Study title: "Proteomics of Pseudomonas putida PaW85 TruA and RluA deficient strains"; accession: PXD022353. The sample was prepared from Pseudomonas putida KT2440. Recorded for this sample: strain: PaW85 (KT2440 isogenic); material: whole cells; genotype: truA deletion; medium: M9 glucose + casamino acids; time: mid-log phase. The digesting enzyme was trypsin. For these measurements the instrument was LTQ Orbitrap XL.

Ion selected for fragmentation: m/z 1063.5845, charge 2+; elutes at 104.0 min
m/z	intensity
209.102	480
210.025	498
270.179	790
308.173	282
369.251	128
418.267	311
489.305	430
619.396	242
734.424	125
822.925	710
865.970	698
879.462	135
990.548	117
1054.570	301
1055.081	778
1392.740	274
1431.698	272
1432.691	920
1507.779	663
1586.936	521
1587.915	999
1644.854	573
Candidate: VVAVLHDKQQYGEGIATAVK (confidence 0.90)
Mods: none
Molecular formula: C95H156N26O29
Calculated monoisotopic mass: 2125.1532 Da
Error: +0.6 ppm
Share of listed intensity explained: 54%
From protein: Branched-chain amino acids ABC transporter-periplasmic leucine binding subunit (livK, Q88NR4)
Organism: Pseudomonas putida
Order not shown by the fragments: V1-A3, K8-I15, T17-V19
Annotated peaks:
418.267  y4
489.305  y5
1392.740  y13
1507.779  y14
1644.854  y15
822.925  y15++
879.462  y16++
270.179  b3
369.251  b4
619.396  b6
734.424  b7
990.548  b19++
1054.570  parent-H2O++
1055.081  parent-NH3++